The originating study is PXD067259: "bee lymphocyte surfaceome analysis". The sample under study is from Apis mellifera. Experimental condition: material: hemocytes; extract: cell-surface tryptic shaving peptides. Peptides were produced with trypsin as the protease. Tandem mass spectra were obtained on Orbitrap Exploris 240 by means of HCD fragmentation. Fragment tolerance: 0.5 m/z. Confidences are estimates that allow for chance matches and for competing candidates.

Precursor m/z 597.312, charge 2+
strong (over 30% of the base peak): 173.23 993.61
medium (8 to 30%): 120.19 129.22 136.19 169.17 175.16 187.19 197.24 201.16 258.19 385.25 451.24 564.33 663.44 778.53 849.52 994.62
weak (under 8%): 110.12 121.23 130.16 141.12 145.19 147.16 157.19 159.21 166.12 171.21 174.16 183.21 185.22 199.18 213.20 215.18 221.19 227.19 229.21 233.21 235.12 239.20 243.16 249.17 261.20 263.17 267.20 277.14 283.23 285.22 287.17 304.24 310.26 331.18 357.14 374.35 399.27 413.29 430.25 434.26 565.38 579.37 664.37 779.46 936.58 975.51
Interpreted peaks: 175.16 (y1), 304.24 (y2), 451.24 (y3), 564.33 (y4), 663.44 (y5), 778.53 (y6), 849.52 (y7), 936.58 (y8), 993.61 (y9), 201.16 (b2), 258.19 (b3), 157.19 (y1-H2O), 287.17 (y2-NH3), 434.26 (y3-NH3), 975.51 (y9-H2O), 183.21 (b2-H2O), 173.23 (a2), 120.19 (F immonium), 565.38 (y4 M+1), 664.37 (y5 M+1), 779.46 (y6 M+1), 994.62 (y9 M+1)
Possible sequences:
1. SLGSADVIFER - 0.99
Mods: none
Theoretical neutral mass: 1192.6088 Da
Intensity explained: 59%
Bonds covered: 9 of 10
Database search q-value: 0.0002
Taxon: Apis mellifera
Measured neutral mass: 1192.609 Da
Order taken from the database: S1-L2